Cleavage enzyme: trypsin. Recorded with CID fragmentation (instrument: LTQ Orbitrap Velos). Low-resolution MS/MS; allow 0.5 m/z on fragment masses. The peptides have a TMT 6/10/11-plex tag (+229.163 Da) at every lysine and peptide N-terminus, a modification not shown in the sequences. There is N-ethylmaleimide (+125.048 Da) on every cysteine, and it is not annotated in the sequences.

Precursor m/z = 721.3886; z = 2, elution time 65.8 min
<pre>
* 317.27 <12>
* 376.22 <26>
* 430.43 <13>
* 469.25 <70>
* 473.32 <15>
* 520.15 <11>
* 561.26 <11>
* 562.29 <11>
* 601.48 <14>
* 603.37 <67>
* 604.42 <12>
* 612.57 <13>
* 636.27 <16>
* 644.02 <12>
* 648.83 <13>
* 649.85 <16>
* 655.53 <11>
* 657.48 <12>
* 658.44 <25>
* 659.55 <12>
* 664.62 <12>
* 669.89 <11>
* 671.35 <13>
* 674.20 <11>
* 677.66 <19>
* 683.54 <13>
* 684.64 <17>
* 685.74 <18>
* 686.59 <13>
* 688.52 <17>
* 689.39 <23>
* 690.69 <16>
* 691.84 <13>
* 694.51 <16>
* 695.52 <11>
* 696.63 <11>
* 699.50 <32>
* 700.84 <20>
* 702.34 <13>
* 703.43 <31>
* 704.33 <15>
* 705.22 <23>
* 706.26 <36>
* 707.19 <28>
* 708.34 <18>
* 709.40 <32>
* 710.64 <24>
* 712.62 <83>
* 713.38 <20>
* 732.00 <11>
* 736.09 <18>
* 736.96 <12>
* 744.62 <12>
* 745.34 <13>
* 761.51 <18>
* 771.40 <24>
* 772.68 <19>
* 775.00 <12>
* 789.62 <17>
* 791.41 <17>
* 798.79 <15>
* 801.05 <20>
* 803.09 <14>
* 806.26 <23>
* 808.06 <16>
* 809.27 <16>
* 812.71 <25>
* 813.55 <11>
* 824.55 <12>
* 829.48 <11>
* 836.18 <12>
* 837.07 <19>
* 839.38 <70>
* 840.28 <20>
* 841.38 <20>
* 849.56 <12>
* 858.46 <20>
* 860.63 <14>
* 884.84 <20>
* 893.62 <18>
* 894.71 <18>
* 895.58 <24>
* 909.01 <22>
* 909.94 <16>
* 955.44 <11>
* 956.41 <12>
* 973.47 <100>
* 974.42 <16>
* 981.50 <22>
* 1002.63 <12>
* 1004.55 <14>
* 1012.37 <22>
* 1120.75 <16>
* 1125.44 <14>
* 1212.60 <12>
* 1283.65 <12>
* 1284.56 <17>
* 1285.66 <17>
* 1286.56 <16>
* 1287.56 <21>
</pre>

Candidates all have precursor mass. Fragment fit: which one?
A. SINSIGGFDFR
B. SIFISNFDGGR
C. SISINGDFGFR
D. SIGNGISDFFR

D. Matched b and y ions by option: 8 for A, 6 for B, 8 for C and 14 for D.

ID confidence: 99%
Interpreted peaks: 469.25 is y3 +FFR, 671.35 is y5 +SD, 955.44 is y8 +NGI, 1012.37 is y9 +G, 1125.44 is y10 +I, 317.27 is b1 +S, 771.40 is b6, 858.46 is b7 +S, 973.47 is b8 +D, 956.41 is b8-NH3, 712.62 is parent-H2O 2+, 974.42 is b8 M+1